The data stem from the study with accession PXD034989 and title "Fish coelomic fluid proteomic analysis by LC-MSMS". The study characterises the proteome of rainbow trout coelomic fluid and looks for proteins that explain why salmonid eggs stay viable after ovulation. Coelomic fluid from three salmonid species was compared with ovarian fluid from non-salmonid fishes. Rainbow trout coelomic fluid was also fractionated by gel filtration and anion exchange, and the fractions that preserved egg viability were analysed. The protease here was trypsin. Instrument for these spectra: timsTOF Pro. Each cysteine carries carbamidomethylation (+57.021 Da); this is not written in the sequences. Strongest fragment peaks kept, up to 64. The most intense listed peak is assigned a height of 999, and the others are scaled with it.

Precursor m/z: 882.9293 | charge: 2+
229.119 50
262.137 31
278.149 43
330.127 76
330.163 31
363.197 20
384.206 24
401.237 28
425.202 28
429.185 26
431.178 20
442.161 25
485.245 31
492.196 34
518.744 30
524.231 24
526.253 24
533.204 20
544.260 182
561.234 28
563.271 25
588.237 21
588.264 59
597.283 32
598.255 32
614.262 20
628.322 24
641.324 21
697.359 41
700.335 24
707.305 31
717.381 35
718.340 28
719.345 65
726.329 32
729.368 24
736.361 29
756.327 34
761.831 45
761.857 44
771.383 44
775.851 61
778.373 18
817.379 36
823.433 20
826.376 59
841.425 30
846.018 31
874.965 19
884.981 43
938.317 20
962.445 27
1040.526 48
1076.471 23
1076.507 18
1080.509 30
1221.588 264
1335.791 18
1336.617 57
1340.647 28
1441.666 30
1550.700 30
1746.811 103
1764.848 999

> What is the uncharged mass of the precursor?
1763.844 Da. Working: subtract the proton mass 1.00728 from the m/z, then multiply by 2.

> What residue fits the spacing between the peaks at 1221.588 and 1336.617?
Gap 115.029: aspartate (D), residue mass 115.027.

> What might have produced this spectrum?
LTDVDPSIAQHYYDK (99%)

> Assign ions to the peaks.
262.137 = y2, 330.127 = internal DVD, 330.163 = b3, 425.202 = y3, 429.185 = internal QHY, 431.178 = internal TDVD, 442.161 = internal YYD, 526.253 = b5-H2O, 544.260 = b5, 588.264 = y4, 641.324 = b6, 707.305 = y5-H2O, 718.340 = y12^2, 775.851 = y13^2, 817.379 = y14-H2O^2, 823.433 = b8-H2O, 826.376 = y14^2, 841.425 = b8, 1040.526 = b10, 1221.588 = y10, 1336.617 = y11, 1340.647 = b12, 1550.700 = y13, 1764.848 = precursor